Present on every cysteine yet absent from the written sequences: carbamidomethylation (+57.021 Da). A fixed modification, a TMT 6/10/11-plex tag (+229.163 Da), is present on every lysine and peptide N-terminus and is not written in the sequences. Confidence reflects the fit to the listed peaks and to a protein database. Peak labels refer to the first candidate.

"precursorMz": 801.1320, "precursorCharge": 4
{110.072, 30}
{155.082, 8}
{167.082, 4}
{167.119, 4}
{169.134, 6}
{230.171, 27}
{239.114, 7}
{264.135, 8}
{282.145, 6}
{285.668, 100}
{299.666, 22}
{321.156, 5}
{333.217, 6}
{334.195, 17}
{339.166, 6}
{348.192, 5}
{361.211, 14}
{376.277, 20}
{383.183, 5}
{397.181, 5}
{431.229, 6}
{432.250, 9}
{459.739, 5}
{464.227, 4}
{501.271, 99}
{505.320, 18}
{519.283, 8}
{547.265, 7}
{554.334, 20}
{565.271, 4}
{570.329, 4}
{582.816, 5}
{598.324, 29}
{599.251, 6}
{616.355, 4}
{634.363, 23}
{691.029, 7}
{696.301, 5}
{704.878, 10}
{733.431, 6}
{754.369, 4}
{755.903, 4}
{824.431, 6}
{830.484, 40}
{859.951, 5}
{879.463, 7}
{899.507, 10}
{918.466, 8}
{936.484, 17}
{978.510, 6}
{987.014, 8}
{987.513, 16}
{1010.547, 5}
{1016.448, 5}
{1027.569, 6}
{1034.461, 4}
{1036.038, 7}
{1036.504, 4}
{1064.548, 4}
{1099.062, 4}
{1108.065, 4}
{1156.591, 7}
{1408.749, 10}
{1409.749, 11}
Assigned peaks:
- y1, 376.277
- y2, 505.320
- y3, 634.363
- y4, 733.431
- y5, 830.484
- b1, 361.211
- b2, 432.250
- b3, 599.251
- b4, 696.301
- b8, 1034.461
- y3-18, 616.355
- y6-98, 899.507
- y7-98, 1027.569
- y8-98^2+, 582.816
- y10-98, 1408.749
- y10-98^2+, 704.878
- y16-98^2+, 987.014
- b3-98, 501.271
- b4-98, 598.324
- b7-98, 879.463
- b8-98, 936.484
- b8-18, 1016.448
- a1, 333.217
- internal GP, 155.082
- internal HT, 239.114
- internal PPS-18, 264.135
- internal PPS, 282.145
- internal PPSG, 339.166
- internal PSAAH, 464.227
- internal PSAAHT, 565.271
- imm(H), 110.072
- whole tag, 230.171
- y16-98^2+ iso1, 987.513
- y10-98 iso1, 1409.749
Peptide matches: {"MAS[+79.9663]PPPSGPPSAAHTPFHQS[+79.9663]PVEEK": "firm, 99%"}
Mods: phosphorylation on S3 and phosphorylation on S20
Formula: C130[13C]8H213N33[15N]2O46P2S
Monoisotopic mass: 3200.4809 Da
Cleavages seen: 10 of 24
Protein match: Microtubule-associated protein 1A (Map1a, Q9QYR6)
Measured neutral mass: 3200.499 Da
Order taken from the database: P5-G8, P9-S20

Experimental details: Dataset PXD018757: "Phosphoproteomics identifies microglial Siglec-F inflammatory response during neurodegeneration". This one is from Mus musculus. The sample: method: TMT labelled, phosphopeptide enrichment, LC-MS/MS. Digestion: trypsin. Fragmentation: HCD.